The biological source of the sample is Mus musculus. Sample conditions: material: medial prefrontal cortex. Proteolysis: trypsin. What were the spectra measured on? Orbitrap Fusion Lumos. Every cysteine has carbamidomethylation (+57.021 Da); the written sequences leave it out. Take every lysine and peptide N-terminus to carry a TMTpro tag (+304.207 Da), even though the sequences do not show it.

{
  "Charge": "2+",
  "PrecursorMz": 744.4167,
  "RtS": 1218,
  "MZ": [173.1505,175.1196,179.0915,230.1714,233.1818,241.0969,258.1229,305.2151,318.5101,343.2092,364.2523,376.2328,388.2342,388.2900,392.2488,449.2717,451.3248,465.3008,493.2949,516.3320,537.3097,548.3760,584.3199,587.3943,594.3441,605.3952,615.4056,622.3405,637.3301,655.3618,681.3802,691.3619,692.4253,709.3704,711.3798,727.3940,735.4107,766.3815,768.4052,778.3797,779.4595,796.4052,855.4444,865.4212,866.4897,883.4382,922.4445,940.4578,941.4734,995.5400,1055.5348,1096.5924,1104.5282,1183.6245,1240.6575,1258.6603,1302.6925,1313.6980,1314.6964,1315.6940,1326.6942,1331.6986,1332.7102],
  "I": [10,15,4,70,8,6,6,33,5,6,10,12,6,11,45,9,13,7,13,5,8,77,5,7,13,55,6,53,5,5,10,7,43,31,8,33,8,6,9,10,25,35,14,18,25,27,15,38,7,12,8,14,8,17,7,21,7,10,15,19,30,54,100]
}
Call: STESSSGPK (prob. 0.99)
Modified residues: only the fixed ones | Error: +4.3 ppm | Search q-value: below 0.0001 | From protein: Ataxin-2 (Atxn2, O70305) | Protein's organism: Mus musculus | Observed mass: 1486.819 Da | Residues whose order the peaks leave open: none
Identified fragments: y1 = 451.3248, y2 = 548.3760, y3 = 605.3952, y4 = 692.4253, y5 = 779.4595, y6 = 866.4897, y7 = 995.5400, y8 = 1096.5924, b1 = 392.2488, b2 = 493.2949, b3 = 622.3405, b4 = 709.3704, b5 = 796.4052, b6 = 883.4382, b7 = 940.4578, b4-H2O = 691.3619, b5-H2O = 778.3797, b6-H2O = 865.4212, b7-H2O = 922.4445, a1 = 364.2523, a2 = 465.3008, a3 = 594.3441, a4 = 681.3802, a5 = 768.4052, a6 = 855.4444, precursor-H2O(2+) = 735.4107, whole tag = 305.2151